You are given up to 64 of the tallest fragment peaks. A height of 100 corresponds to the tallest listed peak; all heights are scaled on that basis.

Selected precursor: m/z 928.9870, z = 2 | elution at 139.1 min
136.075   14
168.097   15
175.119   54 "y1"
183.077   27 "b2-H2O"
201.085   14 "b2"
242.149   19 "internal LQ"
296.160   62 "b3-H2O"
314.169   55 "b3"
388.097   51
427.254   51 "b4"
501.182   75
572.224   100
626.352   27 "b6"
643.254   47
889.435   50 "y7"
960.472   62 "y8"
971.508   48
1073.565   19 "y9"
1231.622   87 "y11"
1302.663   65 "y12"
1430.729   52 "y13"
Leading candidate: (ac)-ASLLQASALASQLEQER, probability 0.85
Mods: acetylation on the N-terminus; Elemental formula: C78H133N23O29; Monoisotopic mass: 1855.9640 Da; Precursor mass error: -2.4 ppm; Bonds covered: 9 of 16; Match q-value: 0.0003; Protein match: Myosin phosphatase Rho-interacting protein (Mprip, Q5SWZ5); Position in protein: 1275-1291; Residues whose order the peaks leave open: A1-S2, S7-A8, S11-E16

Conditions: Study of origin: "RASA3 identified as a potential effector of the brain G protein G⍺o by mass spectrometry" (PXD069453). The sample analysed here came from Mus musculus. The sample: material: whole brain lysate immunoprecipitate; treatment: anti-Gαo IP, GTPγS; dose: 100 µM nucleotide; extract: gel plug in-gel tryptic digest. Proteolysis: trypsin. Spectrometer: Q Exactive Plus.